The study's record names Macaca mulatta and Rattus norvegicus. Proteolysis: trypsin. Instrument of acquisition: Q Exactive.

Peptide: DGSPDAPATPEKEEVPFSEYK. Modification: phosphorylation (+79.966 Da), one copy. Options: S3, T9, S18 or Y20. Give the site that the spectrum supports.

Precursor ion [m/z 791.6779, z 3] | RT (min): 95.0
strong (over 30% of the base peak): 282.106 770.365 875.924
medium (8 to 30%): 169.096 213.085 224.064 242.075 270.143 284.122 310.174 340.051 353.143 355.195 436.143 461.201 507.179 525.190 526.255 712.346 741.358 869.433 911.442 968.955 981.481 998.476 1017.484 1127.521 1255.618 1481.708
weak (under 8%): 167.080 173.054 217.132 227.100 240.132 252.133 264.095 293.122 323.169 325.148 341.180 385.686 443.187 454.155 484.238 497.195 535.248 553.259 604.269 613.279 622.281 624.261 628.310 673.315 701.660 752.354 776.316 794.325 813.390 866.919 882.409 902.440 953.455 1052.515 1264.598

S3, not T9, is consistent with b3 at 340.051, y15++ at 875.924 and y16++ at 911.442. Placement on S3 fits y6 at 770.365, y15++ at 875.924 and y12 at 1481.708; placement on S18 does not. When tested against y2 at 310.174, y6 at 770.365 and y15++ at 875.924, the placement at S3 holds and the placement at Y20 does not. The modified residue is S3: DGS[+79.9663]PDAPATPEKEEVPFSEYK.

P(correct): 0.99
Fragment ions: internal AP at 169.096; b2 at 173.054; internal PD at 213.085; internal PE at 227.100; internal APA at 240.132; b3-H3PO4 at 242.075; internal PAT-H2O at 252.133; internal PAT at 270.143; internal PDA at 284.122; y2 at 310.174; b3 at 340.051; internal APAT at 341.180; internal PEK at 355.195; y6++ at 385.686; b5-H3PO4 at 454.155; internal PFSE at 461.201; internal PEKE at 484.238; b6-H3PO4 at 525.190; internal PDAPAT at 553.259; internal PEKEE at 613.279; internal PFSEY at 624.261; y10++ at 628.310; y5 at 673.315; internal PEKEEV at 712.346; y12++ at 741.358; y6-H2O at 752.354; y6 at 770.365; b9-H3PO4 at 794.325; y15-H2O++ at 866.919; y7 at 869.433; y15++ at 875.924; y16-H2O++ at 902.440; y16++ at 911.442; y17++ at 968.955; y8 at 998.476; y18++ at 1017.484; y9 at 1127.521; y10 at 1255.618; y12 at 1481.708